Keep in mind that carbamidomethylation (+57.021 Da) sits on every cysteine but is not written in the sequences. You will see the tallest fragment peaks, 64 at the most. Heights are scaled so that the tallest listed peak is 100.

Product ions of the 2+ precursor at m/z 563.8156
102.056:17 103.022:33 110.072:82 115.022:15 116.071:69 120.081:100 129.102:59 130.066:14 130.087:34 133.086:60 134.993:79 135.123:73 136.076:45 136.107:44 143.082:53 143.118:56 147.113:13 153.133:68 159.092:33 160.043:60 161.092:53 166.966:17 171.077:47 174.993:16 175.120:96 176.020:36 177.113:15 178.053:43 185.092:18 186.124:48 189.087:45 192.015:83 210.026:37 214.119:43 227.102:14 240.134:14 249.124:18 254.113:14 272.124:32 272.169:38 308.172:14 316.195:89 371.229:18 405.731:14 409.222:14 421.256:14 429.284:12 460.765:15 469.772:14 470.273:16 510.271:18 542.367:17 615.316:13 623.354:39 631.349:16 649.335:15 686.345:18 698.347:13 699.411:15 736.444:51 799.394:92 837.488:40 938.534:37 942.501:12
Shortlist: {"STTTGHLIYK[Label:13C(6)]": "very high, 99%"}
Elemental formula: C44[13C]6H81N13O16
Precursor mass error: +3.6 ppm
Intensity explained: 36%
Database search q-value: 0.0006
Order not shown by the fragments: S1-T2, G5-H6
Assignments: 153.133 (y1) | 316.195 (y2) | 429.284 (y3) | 542.367 (y4) | 736.444 (y6) | 837.488 (y7) | 938.534 (y8) | 469.772 (y8(2+)) | 189.087 (b2) | 698.347 (b7) | 135.123 (y1-H2O) | 136.107 (y1-NH3) | 460.765 (y8-H2O(2+)) | 171.077 (b2-H2O) | 272.124 (b3-H2O) | 161.092 (a2) | 308.172 (GHL internal) | 409.222 (TGHL internal) | 421.256 (GHLI internal) | 110.072 (immonium H) | 136.076 (immonium Y) | 470.273 (y8(2+) M+1)

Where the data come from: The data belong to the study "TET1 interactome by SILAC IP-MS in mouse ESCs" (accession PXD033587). The sample was prepared from Mus musculus. Proteolysis was carried out with trypsin. The fragmentation method was HCD, and the measurements were made on LTQ Orbitrap Velos.